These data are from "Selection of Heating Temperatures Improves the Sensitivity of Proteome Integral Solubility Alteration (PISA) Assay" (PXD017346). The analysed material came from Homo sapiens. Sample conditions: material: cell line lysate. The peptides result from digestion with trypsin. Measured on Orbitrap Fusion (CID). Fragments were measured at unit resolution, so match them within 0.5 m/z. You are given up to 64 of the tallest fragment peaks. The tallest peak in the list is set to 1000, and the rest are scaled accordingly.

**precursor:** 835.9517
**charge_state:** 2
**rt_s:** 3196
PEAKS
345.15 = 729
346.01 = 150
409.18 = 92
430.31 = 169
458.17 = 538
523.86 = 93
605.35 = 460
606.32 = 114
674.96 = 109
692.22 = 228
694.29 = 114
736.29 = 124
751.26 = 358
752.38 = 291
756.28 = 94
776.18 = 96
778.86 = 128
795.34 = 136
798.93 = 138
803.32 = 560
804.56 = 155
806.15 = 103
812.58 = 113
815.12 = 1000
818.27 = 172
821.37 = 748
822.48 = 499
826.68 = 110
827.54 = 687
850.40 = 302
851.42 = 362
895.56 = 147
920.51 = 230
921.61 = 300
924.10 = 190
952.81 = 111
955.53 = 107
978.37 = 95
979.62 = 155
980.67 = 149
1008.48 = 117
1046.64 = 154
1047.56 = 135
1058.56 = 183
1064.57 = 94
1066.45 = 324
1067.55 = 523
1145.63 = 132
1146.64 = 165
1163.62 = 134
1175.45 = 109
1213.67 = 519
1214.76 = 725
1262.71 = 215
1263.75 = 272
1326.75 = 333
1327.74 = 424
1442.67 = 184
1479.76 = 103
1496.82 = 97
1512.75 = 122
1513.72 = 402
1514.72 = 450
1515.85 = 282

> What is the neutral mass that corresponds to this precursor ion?
M = (m/z − 1.00728) × 2 = 1669.889 Da.

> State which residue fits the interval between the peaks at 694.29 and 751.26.
A difference of 56.97 is observed; it matches glycine (G), residue mass 57.02.

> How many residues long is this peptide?
13 residues in total.

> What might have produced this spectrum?
(tmt)-DIFSEVGSVVSFR (0.99)

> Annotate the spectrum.
345.15 → b1
409.18 → y3
430.31 → a2
458.17 → b2
605.35 → b3
606.32 → b3 M+1
692.22 → b4
694.29 → y6
751.26 → y7
803.32 → b5-H2O
821.37 → b5
822.48 → b5 M+1
850.40 → y8
920.51 → b6
979.62 → y9
1064.57 → b8
1066.45 → y10
1145.63 → b9-H2O
1163.62 → b9
1213.67 → y11
1262.71 → b10
1326.75 → y12
1496.82 → b12

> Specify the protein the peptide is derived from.
Cleavage stimulation factor subunit 2 tau variant (CSTF2T, Q9H0L4), residues 34 to 46.

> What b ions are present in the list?
b1, b2, b3, b4, b5, b6, b8, b9, b10 and b12.

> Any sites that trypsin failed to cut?
There are none.

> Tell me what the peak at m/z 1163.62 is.
The ion b9 gives the peak at m/z 1163.62; it corresponds to the first 9 residues (DIFSEVGSV), charge 1+.